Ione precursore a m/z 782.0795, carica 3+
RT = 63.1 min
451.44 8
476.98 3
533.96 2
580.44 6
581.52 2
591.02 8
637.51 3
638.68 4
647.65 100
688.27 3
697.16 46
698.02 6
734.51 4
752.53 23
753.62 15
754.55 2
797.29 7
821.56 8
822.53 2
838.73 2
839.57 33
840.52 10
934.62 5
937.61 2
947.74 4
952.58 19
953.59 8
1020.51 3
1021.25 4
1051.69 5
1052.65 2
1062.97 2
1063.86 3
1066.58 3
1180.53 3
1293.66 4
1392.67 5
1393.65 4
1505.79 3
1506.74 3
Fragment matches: y1+ +K(+304.21) at 451.44, y2+ +E at 580.44, y3+ +G at 637.51, y4+ +N(+0.98) at 752.53, y5+ +S at 839.57, y6+ +I at 952.58, y6++ at 476.98, y7+ +V at 1051.69, b6+ at 937.61, b7+ +E at 1066.58, b8+ +N at 1180.53, b8++ at 591.02, b9+ +L at 1293.66, b9++ at 647.65, b10+ +V at 1392.67, b10++ at 697.16, b11+ +I at 1505.79, b15++ at 947.74, y4-H2O+ at 734.51, y5-H2O+ at 821.56, y6-H2O+ at 934.62, y2+ isotope at 581.52, y5+ isotope at 840.52, y6+ isotope at 953.59, y7+ isotope at 1052.65, b10+ isotope at 1393.65, b11+ isotope at 1506.74
Putative peptide: (+304.21)-SGTNC(+57.02)LENLVISN(+0.98)GEK(+304.21)
Assignment confidence: 95%
Modified residues: an iTRAQ 8-plex tag on the N-terminus, carbamidomethylation on C5, deamidation on N13 and an iTRAQ 8-plex tag on K16
Mass error: -1.5 ppm
Explained intensity: 85%
Bonds covered: 10 of 15
Protein match: Brefeldin A-inhibited guanine nucleotide-exchange protein 2 (Arfgef2, Q7TSU1)
Location: 1453-1468

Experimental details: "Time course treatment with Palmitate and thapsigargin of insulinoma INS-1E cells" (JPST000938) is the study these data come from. Biological source: Rattus rattus. Conditions of this sample: material: INS-1E insulinoma cells; strain: INS-1E. Peptides were generated by digestion with trypsin. MS instrument: LTQ Orbitrap Velos | fragmentation: CID. Fragment tolerance: 0.5 m/z.